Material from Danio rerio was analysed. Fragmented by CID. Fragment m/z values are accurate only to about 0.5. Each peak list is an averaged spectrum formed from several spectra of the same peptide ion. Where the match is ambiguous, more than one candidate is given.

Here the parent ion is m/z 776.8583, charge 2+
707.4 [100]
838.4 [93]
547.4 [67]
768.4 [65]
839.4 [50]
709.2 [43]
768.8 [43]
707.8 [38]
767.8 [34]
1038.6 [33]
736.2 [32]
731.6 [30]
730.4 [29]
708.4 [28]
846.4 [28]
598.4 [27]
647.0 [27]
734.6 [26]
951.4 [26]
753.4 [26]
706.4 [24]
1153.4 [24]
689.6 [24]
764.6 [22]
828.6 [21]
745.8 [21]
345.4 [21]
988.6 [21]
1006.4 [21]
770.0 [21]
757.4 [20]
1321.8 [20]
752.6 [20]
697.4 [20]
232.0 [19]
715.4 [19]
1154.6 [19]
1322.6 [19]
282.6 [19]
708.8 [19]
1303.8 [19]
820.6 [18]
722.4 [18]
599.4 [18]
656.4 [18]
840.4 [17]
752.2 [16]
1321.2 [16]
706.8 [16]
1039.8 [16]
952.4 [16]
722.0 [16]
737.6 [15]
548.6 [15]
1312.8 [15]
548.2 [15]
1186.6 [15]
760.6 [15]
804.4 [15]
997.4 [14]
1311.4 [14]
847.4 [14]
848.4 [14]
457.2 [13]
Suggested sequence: AAVSADSLMC(+57.02)SDIGR - very strong, 99%
Modified residues: carbamidomethylation on C10; Elemental formula: C61H105N19O24S2; Matched intensity: 45%
Labelled peaks: 232.0 is y2 | 345.4 is y3 | 547.4 is y5 | 707.4 is y6 | 838.4 is y7 | 951.4 is y8 | 1038.6 is y9 | 1153.4 is y10 | 1311.4 is y12 | 656.4 is y12^2+ | 715.4 is b8 | 846.4 is b9 | 1006.4 is b10 | 1321.8 is b13 | 697.4 is b8-18 | 828.6 is b9-18 | 988.6 is b10-18 | 767.8 is precursor-18^2+ | 768.8 is precursor-17^2+ | 839.4 is y7 isotope | 847.4 is b9 isotope | 952.4 is y8 isotope | 1154.6 is y10 isotope